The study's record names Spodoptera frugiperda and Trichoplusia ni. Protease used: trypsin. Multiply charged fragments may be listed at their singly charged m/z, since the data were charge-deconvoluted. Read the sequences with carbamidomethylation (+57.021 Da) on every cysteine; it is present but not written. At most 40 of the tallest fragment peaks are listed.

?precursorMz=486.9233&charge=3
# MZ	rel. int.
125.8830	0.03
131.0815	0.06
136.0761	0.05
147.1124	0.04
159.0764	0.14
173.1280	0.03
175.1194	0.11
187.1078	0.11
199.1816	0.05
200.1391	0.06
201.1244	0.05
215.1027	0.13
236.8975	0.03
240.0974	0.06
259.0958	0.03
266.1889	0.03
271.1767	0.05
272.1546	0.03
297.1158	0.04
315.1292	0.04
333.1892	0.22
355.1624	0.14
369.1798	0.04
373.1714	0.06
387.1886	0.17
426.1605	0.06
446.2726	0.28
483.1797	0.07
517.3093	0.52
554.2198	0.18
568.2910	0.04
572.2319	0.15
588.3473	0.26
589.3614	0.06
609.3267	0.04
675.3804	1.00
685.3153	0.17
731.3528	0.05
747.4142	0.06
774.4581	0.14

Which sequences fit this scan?
EQEGGALVSAALSAR (confidence 0.98)

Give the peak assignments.
675.3804 (y7); 517.3093 (y5); 446.2726 (y4); 588.3473 (y6); 333.1892 (y3); 554.2198 (b6-H2O); 685.3153 (b7); 572.2319 (b6); 159.0764 (internal SA); 187.1078 (internal VS); 175.1194 (y1); 483.1797 (b5-H2O); 426.1605 (b4-H2O); 131.0815 (internal SA-CO); 240.0974 (b2-H2O); 201.1244 (internal LS); 315.1292 (internal QEG); 173.1280 (internal LS-CO)

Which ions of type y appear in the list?
y1, y3, y4, y5, y6 and y7.